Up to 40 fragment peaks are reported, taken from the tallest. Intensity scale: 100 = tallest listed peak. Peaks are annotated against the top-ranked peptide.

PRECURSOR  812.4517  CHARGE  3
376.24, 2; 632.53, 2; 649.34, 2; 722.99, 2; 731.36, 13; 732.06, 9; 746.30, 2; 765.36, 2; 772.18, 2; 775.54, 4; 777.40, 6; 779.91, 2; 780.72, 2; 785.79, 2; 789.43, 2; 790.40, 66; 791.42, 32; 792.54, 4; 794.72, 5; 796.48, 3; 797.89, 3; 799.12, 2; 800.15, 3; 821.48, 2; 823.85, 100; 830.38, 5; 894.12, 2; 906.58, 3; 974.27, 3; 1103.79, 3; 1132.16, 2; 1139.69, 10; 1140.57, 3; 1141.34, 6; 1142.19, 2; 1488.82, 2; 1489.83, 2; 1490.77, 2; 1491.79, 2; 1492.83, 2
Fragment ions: none made
ID: not identified

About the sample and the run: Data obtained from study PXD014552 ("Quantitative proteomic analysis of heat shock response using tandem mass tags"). Derived from Saccharomyces cerevisiae. Conditions of this sample: run type: fraction series; method: TMT 2-plex, multinotch SPS-MS3, Orbitrap Fusion; fraction: super-fraction 3. Fragment tolerance: 0.5 m/z.